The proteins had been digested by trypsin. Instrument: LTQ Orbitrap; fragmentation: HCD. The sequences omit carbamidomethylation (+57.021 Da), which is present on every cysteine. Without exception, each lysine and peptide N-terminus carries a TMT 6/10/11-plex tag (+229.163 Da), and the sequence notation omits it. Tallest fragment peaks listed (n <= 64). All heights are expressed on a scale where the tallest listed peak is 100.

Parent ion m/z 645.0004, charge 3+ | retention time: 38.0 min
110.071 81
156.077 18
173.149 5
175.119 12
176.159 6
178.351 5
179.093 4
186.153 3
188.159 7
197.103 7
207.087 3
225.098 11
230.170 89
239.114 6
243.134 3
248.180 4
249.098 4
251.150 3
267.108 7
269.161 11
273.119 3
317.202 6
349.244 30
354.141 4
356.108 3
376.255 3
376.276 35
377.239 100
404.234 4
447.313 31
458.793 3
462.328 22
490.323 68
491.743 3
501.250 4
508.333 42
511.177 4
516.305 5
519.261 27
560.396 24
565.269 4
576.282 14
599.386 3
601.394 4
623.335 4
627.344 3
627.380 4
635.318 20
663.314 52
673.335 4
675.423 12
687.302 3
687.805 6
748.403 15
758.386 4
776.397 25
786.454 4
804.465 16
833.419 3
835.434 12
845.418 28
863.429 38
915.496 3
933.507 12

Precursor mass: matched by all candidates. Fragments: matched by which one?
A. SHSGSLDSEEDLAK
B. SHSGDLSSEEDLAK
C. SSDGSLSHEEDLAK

Answer C: SSDGSLSHEEDLAK.

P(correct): 99%
Fragment matches: 376.276 [y(1)] | 447.313 [y(2)] | 560.396 [y(3)] | 675.423 [y(4)] | 804.465 [y(5)] | 933.507 [y(6)] | 317.202 [b(1)] | 404.234 [b(2)] | 519.261 [b(3)] | 576.282 [b(4)] | 663.314 [b(5)] | 776.397 [b(6)] | 863.429 [b(7)] | 565.269 [b(9)^2+] | 687.302 [b(11)^2+] | 786.454 [y(5)-18] | 915.496 [y(6)-18] | 501.250 [b(3)-18] | 758.386 [b(6)-18] | 845.418 [b(7)-18] | 491.743 [b(8)-18^2+] | 635.318 [a(5)] | 748.403 [a(6)] | 835.434 [a(7)] | 197.103 [internal SH-28] | 207.087 [internal SH-18] | 225.098 [internal SH] | 239.114 [internal HE-28] | 249.098 [internal HE-18] | 267.108 [internal HE] | 354.141 [internal SHE] | 511.177 [internal HEED] | 110.071 [immonium H] | 230.170 [whole tag]